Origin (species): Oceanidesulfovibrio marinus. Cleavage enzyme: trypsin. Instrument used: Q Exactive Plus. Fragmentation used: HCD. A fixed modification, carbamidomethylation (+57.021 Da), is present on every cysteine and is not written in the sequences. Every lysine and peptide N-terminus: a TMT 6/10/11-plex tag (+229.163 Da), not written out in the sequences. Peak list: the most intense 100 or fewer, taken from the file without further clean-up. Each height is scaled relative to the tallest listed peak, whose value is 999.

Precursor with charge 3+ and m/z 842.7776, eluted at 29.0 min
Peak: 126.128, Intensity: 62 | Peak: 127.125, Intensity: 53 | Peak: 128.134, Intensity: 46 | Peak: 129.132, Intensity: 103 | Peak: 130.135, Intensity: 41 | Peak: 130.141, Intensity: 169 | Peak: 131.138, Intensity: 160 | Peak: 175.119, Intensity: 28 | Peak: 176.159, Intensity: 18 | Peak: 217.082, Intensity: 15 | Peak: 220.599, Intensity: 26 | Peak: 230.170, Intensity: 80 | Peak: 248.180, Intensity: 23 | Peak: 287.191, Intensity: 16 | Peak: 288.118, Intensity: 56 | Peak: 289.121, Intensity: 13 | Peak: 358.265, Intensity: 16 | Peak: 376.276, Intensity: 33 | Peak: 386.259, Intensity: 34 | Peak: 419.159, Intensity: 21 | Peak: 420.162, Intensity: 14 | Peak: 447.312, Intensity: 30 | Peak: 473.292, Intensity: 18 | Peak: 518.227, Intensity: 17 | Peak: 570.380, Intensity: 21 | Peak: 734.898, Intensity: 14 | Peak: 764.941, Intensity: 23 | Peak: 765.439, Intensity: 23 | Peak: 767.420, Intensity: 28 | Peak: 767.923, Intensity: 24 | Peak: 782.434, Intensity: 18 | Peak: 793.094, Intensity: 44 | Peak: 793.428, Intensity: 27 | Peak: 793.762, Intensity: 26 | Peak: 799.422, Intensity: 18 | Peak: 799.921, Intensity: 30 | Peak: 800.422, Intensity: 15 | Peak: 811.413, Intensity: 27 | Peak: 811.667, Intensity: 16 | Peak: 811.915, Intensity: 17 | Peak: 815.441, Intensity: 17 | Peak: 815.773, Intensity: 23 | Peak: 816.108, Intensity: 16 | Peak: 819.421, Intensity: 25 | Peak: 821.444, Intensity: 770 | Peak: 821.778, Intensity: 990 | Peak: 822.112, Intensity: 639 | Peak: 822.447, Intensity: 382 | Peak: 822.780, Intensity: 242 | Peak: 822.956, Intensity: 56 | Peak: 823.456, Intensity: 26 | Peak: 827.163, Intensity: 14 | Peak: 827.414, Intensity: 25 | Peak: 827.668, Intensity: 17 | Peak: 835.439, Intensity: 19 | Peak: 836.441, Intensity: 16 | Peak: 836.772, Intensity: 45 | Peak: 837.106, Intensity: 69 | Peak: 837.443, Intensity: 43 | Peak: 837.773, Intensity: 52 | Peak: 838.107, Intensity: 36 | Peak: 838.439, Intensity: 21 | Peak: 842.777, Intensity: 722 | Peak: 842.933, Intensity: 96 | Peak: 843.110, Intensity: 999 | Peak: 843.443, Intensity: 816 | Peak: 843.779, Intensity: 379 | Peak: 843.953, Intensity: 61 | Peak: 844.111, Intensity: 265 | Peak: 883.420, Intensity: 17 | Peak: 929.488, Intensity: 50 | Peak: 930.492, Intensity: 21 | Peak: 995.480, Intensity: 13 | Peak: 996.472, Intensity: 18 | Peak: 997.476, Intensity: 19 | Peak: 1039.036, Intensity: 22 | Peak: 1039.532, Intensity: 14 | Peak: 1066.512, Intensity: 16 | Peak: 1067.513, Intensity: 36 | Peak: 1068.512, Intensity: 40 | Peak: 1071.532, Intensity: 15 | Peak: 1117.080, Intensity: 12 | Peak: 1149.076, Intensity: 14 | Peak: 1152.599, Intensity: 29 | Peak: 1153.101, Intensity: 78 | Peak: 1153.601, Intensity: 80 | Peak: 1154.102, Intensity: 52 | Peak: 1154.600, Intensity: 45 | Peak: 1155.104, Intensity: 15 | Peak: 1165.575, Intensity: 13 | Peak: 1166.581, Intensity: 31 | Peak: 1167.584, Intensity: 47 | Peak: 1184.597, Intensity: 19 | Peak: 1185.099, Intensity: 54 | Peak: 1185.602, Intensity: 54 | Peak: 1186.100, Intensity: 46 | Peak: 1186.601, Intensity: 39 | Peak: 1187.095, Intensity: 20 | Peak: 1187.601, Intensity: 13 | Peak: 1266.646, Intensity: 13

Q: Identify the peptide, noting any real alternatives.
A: GVSGGGLGDEIKDCM(ox)EAK, 99%

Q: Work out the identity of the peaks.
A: y1 (376.276), y2 (447.312), y5 (883.420), y8^2 (734.898), y9^2 (799.422), b1 (287.191), b2 (386.259), b3 (473.292), b9 (929.488), b12^2 (764.941), y5-64 (819.421), y9-64^2 (767.420), b17-17^2 (1067.513), a2 (358.265), precursor-64^3 (821.444), precursor-18^3 (836.772), precursor^3 (842.777), tag ion (230.170), tag reporter (126.128), tag reporter (127.125), tag reporter (128.134), tag reporter (129.132), tag reporter (130.135), tag reporter (130.141), tag reporter (131.138), b12^2 isotope (765.439), y9-64^2 isotope (767.923), y9^2 isotope (799.921), y9^2 2nd isotope (800.422), precursor-64^3 isotope (821.778), precursor-64^3 2nd isotope (822.112), precursor-64^3 3rd isotope (822.447), precursor-18^3 isotope (837.106), precursor-18^3 2nd isotope (837.443), precursor-18^3 3rd isotope (837.773), precursor^3 isotope (843.110), precursor^3 2nd isotope (843.443), precursor^3 3rd isotope (843.779), b9 isotope (930.492)

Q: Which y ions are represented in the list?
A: y1, y2, y5, y8 and y9.

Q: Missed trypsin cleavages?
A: 1, on the C-terminal side of K12.

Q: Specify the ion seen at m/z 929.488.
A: The signal at m/z 929.488 corresponds to b9, namely the first 9 residues (GVSGGGLGD), charge 1+.